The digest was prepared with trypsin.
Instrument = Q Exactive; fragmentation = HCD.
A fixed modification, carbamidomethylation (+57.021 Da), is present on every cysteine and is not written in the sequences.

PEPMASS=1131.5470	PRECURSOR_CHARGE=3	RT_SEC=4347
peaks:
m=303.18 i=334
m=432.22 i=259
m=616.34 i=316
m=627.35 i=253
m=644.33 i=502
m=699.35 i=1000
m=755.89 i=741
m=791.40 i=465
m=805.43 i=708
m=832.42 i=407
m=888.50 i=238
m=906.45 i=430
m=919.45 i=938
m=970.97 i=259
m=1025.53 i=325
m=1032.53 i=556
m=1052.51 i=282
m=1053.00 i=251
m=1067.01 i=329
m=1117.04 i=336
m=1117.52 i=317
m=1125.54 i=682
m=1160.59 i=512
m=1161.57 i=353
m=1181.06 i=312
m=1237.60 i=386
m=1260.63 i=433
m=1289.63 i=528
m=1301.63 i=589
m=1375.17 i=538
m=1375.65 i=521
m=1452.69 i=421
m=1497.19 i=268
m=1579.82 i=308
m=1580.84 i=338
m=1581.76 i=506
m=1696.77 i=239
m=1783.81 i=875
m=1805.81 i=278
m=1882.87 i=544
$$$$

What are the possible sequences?
KATVEDFPLCVHLVSDEYEQLSSEALEAGR [0.99]

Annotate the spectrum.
[(303.18, "y3"), (432.22, "y4"), (616.34, "y6"), (644.33, "b6"), (699.35, "b12^2+"), (755.89, "b13^2+"), (791.40, "b7"), (805.43, "b14^2+"), (832.42, "y8"), (906.45, "b16^2+"), (919.45, "y9"), (970.97, "b17^2+"), (1032.53, "y10"), (1052.51, "b18^2+"), (1067.01, "y19^2+"), (1117.04, "b19^2+"), (1125.54, "parent-H2O^3+"), (1160.59, "y11"), (1161.57, "b10"), (1181.06, "b20^2+"), (1237.60, "b21^2+"), (1260.63, "b11"), (1289.63, "y12"), (1301.63, "y23^2+"), (1375.17, "y24^2+"), (1452.69, "y13"), (1497.19, "y26^2+"), (1581.76, "y14"), (1696.77, "y15"), (1783.81, "y16"), (1882.87, "y17")]

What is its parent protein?
Large ribosomal subunit protein uL16 (PSYICH_LOCUS15058, A0A9P0GMD6), residues 40 to 69.

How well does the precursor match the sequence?
The computed m/z is 1131.5487; the error is therefore -1.5 ppm.

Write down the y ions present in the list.
y3, y4, y6, y8, y9, y10, y11, y12, y13, y14, y15, y16, y17, y19, y23, y24 and y26.